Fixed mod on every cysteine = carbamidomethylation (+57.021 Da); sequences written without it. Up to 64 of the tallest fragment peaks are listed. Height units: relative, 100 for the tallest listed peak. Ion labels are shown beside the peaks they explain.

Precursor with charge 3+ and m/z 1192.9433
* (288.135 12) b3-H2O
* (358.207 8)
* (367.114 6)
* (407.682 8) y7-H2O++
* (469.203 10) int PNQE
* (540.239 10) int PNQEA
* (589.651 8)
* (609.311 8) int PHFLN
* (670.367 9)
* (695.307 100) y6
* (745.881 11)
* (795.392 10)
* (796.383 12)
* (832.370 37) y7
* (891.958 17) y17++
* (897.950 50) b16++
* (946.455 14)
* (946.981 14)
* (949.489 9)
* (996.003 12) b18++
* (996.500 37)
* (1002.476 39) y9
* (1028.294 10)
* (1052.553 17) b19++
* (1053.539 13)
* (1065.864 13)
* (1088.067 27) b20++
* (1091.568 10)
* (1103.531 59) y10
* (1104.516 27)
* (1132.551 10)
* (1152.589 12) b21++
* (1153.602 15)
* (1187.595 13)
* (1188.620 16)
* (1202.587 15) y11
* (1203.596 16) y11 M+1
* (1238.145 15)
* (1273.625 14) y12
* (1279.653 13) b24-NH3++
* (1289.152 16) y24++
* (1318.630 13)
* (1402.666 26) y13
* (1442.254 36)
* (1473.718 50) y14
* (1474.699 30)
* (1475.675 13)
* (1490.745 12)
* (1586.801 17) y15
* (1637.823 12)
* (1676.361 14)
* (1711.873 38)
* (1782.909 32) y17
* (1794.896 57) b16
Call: FSAPLFLSHPHFLNADPVLAEAVTGLHPNQEAH
P(correct): 90%
Chemical formula: C165H242N44O46 | Calculated mass: 3575.7950 Da | Precursor mass error: +3.7 ppm | Matched intensity: 60% | Bonds covered: 11 of 32 | Taxon: Homo sapiens | Observed mass: 3575.808 Da | Order not fixed by the main ion series: F1-H9, P10-D16, P17-V18, G25-L26, P28-H33

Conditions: The sample analysed here came from Homo sapiens. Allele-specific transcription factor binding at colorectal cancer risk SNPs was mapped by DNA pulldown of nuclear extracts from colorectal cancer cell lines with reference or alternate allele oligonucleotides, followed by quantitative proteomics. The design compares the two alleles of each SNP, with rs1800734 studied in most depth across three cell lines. The sample: strain: LoVo. The technique used to fragment the peptides was HCD.